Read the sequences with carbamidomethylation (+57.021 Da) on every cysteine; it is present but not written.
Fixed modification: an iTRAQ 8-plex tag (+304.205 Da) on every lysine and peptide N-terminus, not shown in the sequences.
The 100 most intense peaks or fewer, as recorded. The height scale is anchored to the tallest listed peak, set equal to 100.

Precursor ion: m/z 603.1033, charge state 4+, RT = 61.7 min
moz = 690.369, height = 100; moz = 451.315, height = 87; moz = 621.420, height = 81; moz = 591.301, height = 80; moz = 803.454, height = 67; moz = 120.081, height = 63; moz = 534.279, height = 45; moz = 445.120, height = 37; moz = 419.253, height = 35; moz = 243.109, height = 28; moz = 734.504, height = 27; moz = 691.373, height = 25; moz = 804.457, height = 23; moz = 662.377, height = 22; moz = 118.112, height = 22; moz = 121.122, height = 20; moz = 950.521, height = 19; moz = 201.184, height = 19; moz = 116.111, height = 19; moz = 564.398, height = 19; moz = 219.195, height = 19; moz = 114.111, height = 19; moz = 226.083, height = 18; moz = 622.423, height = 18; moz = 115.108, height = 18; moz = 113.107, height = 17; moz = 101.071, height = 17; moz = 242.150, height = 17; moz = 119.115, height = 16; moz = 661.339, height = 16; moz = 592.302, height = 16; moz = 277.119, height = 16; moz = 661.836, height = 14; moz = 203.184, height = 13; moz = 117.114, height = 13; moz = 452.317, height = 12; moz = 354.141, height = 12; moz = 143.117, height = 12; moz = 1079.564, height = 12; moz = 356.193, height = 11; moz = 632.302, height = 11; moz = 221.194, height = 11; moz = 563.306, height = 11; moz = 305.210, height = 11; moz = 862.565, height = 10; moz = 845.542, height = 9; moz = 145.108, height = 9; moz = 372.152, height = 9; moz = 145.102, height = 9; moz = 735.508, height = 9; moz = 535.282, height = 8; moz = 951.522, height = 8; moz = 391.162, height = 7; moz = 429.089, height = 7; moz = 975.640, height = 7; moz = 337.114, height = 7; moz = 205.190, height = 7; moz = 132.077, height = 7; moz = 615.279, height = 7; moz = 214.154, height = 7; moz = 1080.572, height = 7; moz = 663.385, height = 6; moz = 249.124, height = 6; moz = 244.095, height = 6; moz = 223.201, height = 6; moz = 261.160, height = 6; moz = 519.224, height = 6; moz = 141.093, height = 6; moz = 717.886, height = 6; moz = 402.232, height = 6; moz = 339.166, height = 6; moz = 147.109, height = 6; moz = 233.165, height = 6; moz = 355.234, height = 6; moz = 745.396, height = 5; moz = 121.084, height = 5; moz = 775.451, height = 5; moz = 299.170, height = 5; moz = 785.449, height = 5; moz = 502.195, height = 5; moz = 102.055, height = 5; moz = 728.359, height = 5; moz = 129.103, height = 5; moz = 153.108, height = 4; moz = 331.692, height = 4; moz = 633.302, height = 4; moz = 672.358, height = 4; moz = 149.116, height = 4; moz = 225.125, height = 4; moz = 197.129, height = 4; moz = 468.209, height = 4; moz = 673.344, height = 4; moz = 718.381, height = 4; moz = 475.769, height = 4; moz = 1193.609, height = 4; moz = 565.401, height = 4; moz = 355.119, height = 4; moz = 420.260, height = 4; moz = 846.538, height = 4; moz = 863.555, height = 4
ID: NN[Deamidated]GVLFENQLLQIGLK [0.99]
Elemental formula: C95[13C]14H181N27[15N]2O31
Calculated mass: 2408.3889 Da
Precursor error: -2.0 ppm
Backbone bonds with an ion: 14 of 15
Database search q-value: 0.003
Observed mass: 2408.384 Da
Order not fixed by the main ion series: Q9-L10
Peak annotations: 101.071 imm(Q), 102.055 imm(E), 113.107 reporter, 114.111 reporter, 115.108 reporter, 116.111 reporter, 117.114 reporter, 118.112 reporter, 119.115 reporter, 121.122 reporter, 214.154 int QL-CO, 226.083 int EN-H2O, 233.165 int LF-CO, 242.150 int QL, 243.109 int NQ, 244.095 int EN, 249.124 int FE-CO, 261.160 int LF, 277.119 int FE, 299.170 int QIG, 305.210 cleaved tag, 354.141 int ENQ-H2O, 355.234 int QLL, 356.193 int NQL, 372.152 int ENQ, 391.162 int FEN, 419.253 b1+, 420.260 b1+ iso1, 451.315 y1+, 452.317 y1+ iso1, 519.224 int FENQ, 534.279 b2+, 535.282 b2+ iso1, 563.306 a3+, 564.398 y2+, 565.401 y2+ iso1, 591.301 b3+, 592.302 b3+ iso1, 621.420 y3+, 622.423 y3+ iso1, 662.377 a4+, 663.385 a4+ iso1, 672.358 b4-H2O+, 673.344 b4-NH3+, 690.369 b4+, 691.373 b4+ iso1, 734.504 y4+, 735.508 y4+ iso1, 775.451 a5+, 785.449 b5-H2O+, 803.454 b5+, 804.457 b5+ iso1, 845.542 y5-NH3+, 846.538 y5-NH3+ iso1, 862.565 y5+, 863.555 y5+ iso1, 950.521 b6+, 951.522 b6+ iso1, 975.640 y6+, 1079.564 b7+, 1080.572 b7+ iso1, 1193.609 b8+

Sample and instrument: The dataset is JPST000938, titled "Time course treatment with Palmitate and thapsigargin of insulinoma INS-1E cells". Organism: Rattus rattus. Sample conditions: material: INS-1E insulinoma cells; strain: INS-1E. The digestion used trypsin. The spectra come from LTQ Orbitrap Velos, and fragmentation was by HCD.